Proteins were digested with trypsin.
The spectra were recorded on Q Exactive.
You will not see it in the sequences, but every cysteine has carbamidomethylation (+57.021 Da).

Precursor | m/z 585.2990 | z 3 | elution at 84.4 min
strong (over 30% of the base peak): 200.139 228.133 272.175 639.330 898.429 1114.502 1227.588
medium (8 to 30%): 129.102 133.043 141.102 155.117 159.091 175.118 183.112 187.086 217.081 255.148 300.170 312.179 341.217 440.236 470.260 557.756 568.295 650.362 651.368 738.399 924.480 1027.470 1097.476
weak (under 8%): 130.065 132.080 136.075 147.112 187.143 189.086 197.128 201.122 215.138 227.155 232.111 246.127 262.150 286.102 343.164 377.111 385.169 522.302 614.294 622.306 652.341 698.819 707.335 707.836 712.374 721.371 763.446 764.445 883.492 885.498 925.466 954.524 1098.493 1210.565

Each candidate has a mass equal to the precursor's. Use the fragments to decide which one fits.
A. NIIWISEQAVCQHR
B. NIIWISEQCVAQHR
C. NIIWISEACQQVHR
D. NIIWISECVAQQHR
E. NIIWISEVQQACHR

NIIWISECVAQQHR, candidate D.

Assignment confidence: 99%
Annotated peaks: 200.14 a(2); 1114.50 y(9); 639.33 y(5); 272.18 int IW-CO; 898.43 y(7); 1227.59 y(10); 228.13 b(2); 300.17 int IW; 159.09 imm(W); 738.40 y(6); 1027.47 y(8); 183.11 int IS-H2O; 175.12 y(1); 568.30 y(4); 557.76 y(9) 2+; 312.18 y(2); 440.24 y(3); 341.22 b(3); 1097.48 y(9)-NH3; 133.04 imm(C(cam)); 217.08 int SE; 377.11 int SEC; 698.82 y(11)-NH3 2+; 1210.57 y(10)-NH3; 189.09 int SE-CO; 614.29 y(10) 2+; 707.84 y(11) 2+ isotope; 707.34 y(11) 2+; 201.12 int IS; 622.31 y(5)-NH3; 721.37 y(6)-NH3